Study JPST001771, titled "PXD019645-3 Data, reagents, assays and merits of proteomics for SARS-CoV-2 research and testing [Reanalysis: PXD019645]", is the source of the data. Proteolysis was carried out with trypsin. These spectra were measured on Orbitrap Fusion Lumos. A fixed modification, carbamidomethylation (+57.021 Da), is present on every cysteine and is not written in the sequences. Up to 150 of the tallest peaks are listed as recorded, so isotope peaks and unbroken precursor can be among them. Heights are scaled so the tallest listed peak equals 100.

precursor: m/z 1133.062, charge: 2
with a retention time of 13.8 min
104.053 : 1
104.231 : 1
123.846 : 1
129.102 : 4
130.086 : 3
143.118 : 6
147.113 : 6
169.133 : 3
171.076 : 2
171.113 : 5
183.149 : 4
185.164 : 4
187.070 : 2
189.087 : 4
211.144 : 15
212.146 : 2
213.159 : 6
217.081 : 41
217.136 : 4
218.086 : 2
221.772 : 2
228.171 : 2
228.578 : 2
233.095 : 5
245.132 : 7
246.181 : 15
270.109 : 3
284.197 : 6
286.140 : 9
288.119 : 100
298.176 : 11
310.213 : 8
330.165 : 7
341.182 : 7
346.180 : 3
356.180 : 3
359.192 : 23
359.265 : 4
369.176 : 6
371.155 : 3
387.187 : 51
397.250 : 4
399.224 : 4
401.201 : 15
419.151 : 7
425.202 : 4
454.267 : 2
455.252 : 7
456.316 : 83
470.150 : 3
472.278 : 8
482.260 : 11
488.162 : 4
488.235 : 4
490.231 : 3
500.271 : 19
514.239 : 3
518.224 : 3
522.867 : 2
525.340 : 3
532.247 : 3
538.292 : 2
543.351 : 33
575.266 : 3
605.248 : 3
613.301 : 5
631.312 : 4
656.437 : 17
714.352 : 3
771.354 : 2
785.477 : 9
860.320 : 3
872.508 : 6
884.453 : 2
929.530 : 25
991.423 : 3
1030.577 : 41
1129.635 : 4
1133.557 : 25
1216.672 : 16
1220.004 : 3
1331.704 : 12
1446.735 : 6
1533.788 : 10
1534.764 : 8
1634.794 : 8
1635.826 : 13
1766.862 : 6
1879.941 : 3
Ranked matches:
1) TDAVLMTSDDSVTGSELSPLVK - near certain, 99%
Modified residues: none | Monoisotopic mass: 2264.1094 Da | Intensity explained: 79% | Backbone bonds with an ion: 19 of 21 | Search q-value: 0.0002 | Order not shown by the fragments: T1-D2, T7-S8
Peak identities:
| m/z | ion |
|---|---|
| 147.11 | y1+ |
| 246.18 | y2+ |
| 359.27 | y3+ |
| 456.32 | y4+ |
| 543.35 | y5+ |
| 656.44 | y6+ |
| 785.48 | y7+ |
| 872.51 | y8+ |
| 929.53 | y9+ |
| 1030.58 | y10+ |
| 1129.64 | y11+ |
| 1216.67 | y12+ |
| 1331.70 | y13+ |
| 1446.74 | y14+ |
| 217.08 | b2+ |
| 288.12 | b3+ |
| 387.19 | b4+ |
| 500.27 | b5+ |
| 631.31 | b6+ |
| 129.10 | y1-H2O+ |
| 130.09 | y1-NH3+ |
| 228.17 | y2-H2O+ |
| 525.34 | y5-H2O+ |
| 270.11 | b3-H2O+ |
| 369.18 | b4-H2O+ |
| 482.26 | b5-H2O+ |
| 613.30 | b6-H2O+ |
| 714.35 | b7-H2O+ |
| 189.09 | a2+ |
| 359.19 | a4+ |
| 472.28 | a5+ |
| 143.12 | internal AV-CO |
| 171.11 | internal AV |
| 183.15 | internal PL-CO |
| 185.16 | internal VL-CO |
| 187.07 | internal DA |
| 211.14 | internal PL |
| 213.16 | internal VL |
| 217.14 | internal LM-CO |
| 233.10 | internal MT |
| 245.13 | internal LM |
| 284.20 | internal AVL |
| 286.14 | internal DAV |
| 298.18 | internal LSP |
| 310.21 | internal PLV |
| 330.17 | internal SEL |
| 346.18 | internal LMT |
| 399.22 | internal DAVL |
| 104.05 | imm. M |
| 212.15 | internal PL iso1 |
| 218.09 | b2+ iso1 |